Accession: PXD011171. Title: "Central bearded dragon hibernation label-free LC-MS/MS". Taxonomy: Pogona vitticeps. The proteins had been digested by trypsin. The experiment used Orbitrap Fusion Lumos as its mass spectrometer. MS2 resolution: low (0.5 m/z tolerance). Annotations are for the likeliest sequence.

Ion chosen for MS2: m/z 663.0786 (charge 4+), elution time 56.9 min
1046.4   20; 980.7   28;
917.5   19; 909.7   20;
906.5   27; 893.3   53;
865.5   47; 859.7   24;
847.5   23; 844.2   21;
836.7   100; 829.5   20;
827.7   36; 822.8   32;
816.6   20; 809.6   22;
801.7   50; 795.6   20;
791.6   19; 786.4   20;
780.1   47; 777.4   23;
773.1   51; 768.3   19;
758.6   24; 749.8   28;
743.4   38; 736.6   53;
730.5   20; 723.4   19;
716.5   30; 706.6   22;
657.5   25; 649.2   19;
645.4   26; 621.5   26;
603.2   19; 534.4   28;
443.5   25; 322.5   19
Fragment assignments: 322.5 [y(2)], 534.4 [y(4)], 621.5 [y(5)], 736.6 [y(6)], 865.5 [y(7)], 768.3 [y(13)²⁺], 836.7 [b(15)²⁺], 893.3 [b(16)²⁺], 847.5 [y(7)-H2O], 827.7 [b(15)-H2O²⁺], 780.1 [b(14)²⁺ or y(19)³⁺]
Match: GAPSPKVEWYREGTLIEDSPDFR
Match probability: 90%
Modifications: none
Formula: C119H177N31O38
Monoisotopic mass: 2648.2871 Da
Error: -0.7 ppm
Explained intensity: 38%
Backbone bonds with an ion: 7 of 22
Source protein: Myopalladin isoform X1 (MYPN, A0ABM5G0V9)
Location: 503-525
Taxon: Pogona vitticeps
Observed mass: 2648.285 Da
Order taken from the database: G1-Y10, R11-L15, P20-D21, F22-R23